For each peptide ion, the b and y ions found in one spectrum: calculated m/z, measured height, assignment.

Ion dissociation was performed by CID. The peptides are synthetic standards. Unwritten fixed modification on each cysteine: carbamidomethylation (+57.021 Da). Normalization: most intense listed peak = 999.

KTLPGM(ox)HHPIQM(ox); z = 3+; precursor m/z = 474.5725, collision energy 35
166.053	142	y1
172.121	3	b3++
230.150	6	b2
249.158	7	b5++
294.112	95	y2
321.157	8	y5++
343.234	19	b3
389.687	15	y6++
391.205	30	b7++
407.196	17	y3
440.287	45	b4
459.734	138	b8++
463.205	839	y7++
491.715	24	y8++
497.308	31	b5
504.249	90	y4
508.261	32	b9++
540.242	135	y9++
564.803	255	b10++
596.784	145	y10++
628.832	999	b11++
641.308	19	y5
644.344	30	b6
647.308	378	y11++
778.366	11	y6
781.403	13	b7
918.461	13	b8
925.402	1	y7
982.423	2	y8
1015.514	1	b9
1079.476	3	y9
1128.598	2	b10

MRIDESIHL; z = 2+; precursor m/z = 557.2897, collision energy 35
235.142	2	y4++
269.161	200	y2
288.149	20	b2
323.155	2	b5++
357.177	7	y6++
382.245	13	y3
401.233	8	b3
423.213	5	b7++
469.277	89	y4
491.742	999	b8++
491.769	999	y8++
516.260	169	b4
598.320	80	y5
645.302	66	b5
713.346	12	y6
732.334	50	b6
826.430	24	y7
845.419	714	b7
982.477	12	b8
982.532	12	y8

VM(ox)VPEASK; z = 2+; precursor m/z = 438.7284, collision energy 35
147.113	40	y1
234.145	57	y2
247.111	440	b2
266.142	4	y5++
305.182	57	y3
315.676	7	y6++
346.180	278	b3
389.194	132	y7++
434.225	1	y4
443.232	3	b4
531.277	740	y5
572.275	28	b5
630.346	999	y6
643.312	22	b6
730.344	29	b7
777.381	88	y7

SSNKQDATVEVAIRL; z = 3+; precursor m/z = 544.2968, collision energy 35
175.071	7	b2
201.147	33	y3++
209.108	5	b4++
236.666	7	y4++
273.138	5	b5++
286.200	30	y5++
288.203	99	y2
289.114	17	b3
350.721	27	y6++
366.170	11	b7++
400.255	106	y7++
401.287	298	y3
417.209	87	b4
450.779	50	y8++
466.228	221	b9++
472.324	330	y4
486.298	40	y9++
530.749	277	b10++
571.393	352	y5
580.283	325	b11++
607.841	40	y11++
615.802	412	b12++
660.295	15	b6
672.344	127	b13++
700.435	322	y6
728.910	29	y13++
731.332	71	b7
750.394	999	b14++
772.426	15	y14++
799.504	33	y7
832.380	76	b8
900.551	11	y8
931.448	43	b9
971.588	2	y9
1060.491	11	b10
1086.615	1	y10
1159.559	1	b11

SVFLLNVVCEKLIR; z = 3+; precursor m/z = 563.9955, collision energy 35
175.119	1	y1
187.108	46	b2
201.147	1	y3++
265.195	1	y4++
288.203	2	y2
329.716	1	y5++
334.176	26	b3
401.287	9	y3
409.731	69	y6++
447.260	28	b4
459.266	47	y7++
508.800	13	y8++
529.382	1	y4
560.344	1	b5
622.363	173	y10++
645.350	7	b11++
658.425	2	y5
674.387	2	b6
678.905	127	y11++
701.892	1	b12++
752.439	999	y12++
758.434	1	b13++
773.456	7	b7
801.974	2	y13++
818.455	8	y6
872.524	12	b8
917.524	6	y7
1016.592	1	y8
1032.555	1	b9
1161.597	1	b10

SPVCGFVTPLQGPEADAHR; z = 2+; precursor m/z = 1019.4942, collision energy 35
284.160	1	b3
312.178	15	y2
383.215	79	y3
444.191	16	b4
498.242	42	y4
501.213	17	b5
547.273	20	y10++
569.279	45	y5
595.799	19	y11++
646.323	22	y12++
648.281	76	b6
695.857	14	y13++
698.322	8	y6
747.349	124	b7
769.392	14	y14++
795.374	87	y7
797.902	20	y15++
848.397	125	b8
852.396	391	y8
877.918	188	y16++
927.452	91	y17++
932.438	10	b18++
945.450	18	b9
975.978	39	y18++
980.454	100	y9
1058.534	41	b10
1093.538	32	y10
1186.593	93	b11
1190.591	999	y11
1243.614	26	b12
1291.639	623	y12
1340.667	4	b13
1390.707	190	y13
1469.709	25	b14
1537.776	39	y14
1540.746	23	b15
1594.797	78	y15
1655.773	54	b16
1726.811	26	b17
1754.828	40	y16
1853.896	7	y17
1863.869	51	b18

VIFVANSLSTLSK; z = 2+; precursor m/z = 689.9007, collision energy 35
213.160	100	b2
234.145	92	y2
347.229	66	y3
360.228	311	b3
425.237	2	y8++
448.277	221	y4
459.297	235	b4
510.290	6	y10++
530.334	287	b5
535.309	407	y5
583.824	933	y11++
640.366	50	y12++
644.377	106	b6
648.393	186	y6
731.409	83	b7
735.425	218	y7
844.493	135	b8
849.468	691	y8
920.505	999	y9
931.525	94	b9
1019.573	409	y10
1032.572	25	b10
1145.656	91	b11
1166.642	850	y11
1232.688	50	b12
1279.726	5	y12